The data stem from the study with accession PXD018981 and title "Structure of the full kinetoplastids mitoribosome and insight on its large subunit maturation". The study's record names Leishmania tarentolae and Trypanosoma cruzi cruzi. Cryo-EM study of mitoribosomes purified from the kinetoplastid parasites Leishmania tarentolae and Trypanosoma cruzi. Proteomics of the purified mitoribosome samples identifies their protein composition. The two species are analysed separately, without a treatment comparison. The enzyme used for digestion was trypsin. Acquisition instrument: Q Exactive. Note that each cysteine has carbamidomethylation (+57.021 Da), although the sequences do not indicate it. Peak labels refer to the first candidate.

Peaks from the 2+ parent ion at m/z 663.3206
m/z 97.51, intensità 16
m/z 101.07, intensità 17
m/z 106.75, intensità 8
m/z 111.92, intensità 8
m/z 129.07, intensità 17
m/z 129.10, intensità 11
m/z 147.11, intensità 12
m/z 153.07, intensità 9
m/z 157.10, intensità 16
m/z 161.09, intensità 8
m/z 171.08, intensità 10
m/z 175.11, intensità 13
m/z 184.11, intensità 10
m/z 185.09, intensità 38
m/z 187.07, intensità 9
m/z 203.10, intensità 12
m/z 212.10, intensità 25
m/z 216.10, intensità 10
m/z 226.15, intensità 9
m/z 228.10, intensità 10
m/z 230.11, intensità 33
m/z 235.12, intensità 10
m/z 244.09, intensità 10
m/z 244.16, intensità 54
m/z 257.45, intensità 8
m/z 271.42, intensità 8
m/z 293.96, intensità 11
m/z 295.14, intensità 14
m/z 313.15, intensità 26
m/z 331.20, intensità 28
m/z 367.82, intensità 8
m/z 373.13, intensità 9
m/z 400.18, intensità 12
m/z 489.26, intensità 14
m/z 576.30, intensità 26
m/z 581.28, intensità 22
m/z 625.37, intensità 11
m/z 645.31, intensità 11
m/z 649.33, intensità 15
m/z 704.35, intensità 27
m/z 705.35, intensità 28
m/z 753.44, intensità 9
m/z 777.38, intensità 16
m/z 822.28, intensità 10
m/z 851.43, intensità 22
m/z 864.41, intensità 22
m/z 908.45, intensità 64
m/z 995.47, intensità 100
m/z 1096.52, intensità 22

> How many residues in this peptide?
14 residues long.

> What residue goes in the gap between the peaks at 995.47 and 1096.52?
The match is threonine (T): gap 101.05, residue mass 101.05.

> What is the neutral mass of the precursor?
Using (m/z − 1.00728) × 2, the mass is 1324.627 Da.

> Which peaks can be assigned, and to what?
a2: 101.07
b2: 129.07
y1-H2O: 129.10
y1: 147.11
internal-SP-CO: 157.10
internal-TT-CO: 175.11
internal-SP: 185.09
internal-TT: 203.10
b3-H2O: 212.10
internal-QS: 216.10
y2-H2O: 226.15
b3: 230.11
y2: 244.16
b4-H2O: 313.15
y3: 331.20
b5-H2O: 400.18
y5: 489.26
y6: 576.30
y7: 704.35
y8: 851.43
y9: 908.45
y10: 995.47
y11: 1096.52

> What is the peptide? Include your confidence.
GATTSGFQSSASPK
Confidence: 0.99

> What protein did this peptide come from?
Uncharacterized protein (C3747_69g189, A0A2V2WPM4, Trypanosoma cruzi), residues 58 to 71; number of other genes with the same peptide: 1.

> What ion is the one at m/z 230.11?
Peak m/z 230.11 -> b3: the first 3 residues (GAT), charge 1+.

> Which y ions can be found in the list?
y1, y2, y3, y5, y6, y7, y8, y9, y10 and y11.